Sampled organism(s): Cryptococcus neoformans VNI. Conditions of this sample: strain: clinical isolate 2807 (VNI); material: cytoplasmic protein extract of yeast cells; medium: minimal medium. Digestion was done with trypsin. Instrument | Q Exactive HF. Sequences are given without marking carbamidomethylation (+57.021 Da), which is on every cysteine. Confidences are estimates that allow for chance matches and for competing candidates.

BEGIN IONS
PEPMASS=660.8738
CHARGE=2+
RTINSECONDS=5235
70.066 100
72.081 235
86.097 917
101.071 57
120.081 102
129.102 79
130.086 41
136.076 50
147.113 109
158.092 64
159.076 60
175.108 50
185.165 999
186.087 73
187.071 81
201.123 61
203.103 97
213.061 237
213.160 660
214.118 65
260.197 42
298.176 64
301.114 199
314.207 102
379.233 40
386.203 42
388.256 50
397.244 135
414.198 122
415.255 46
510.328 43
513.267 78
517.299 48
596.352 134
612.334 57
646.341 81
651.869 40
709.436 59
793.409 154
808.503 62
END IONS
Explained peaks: 72.081 V immonium, 86.097 L/I immonium, 120.081 F immonium, 129.102 y1-H2O, 130.086 y1-NH3, 147.113 y1, 159.076 internal-EG-CO, 175.108 internal-TT-CO, 185.165 a2, 187.071 internal-EG, 201.123 internal-VT, 203.103 internal-TT, 213.160 b2, 260.197 y2, 314.207 b3, 388.256 y4, 397.244 b4-H2O, 415.255 b4, 510.328 b5-H2O, 517.299 y5, 646.341 y6, 651.869 p-H2O^2+, 793.409 y7
Best candidate: IVTTLFEEGAIK
ID confidence: 0.99
PTMs: none; Intensity explained: 74%; Bond coverage: 9 of 11; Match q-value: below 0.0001; Observed mass: 1319.733 Da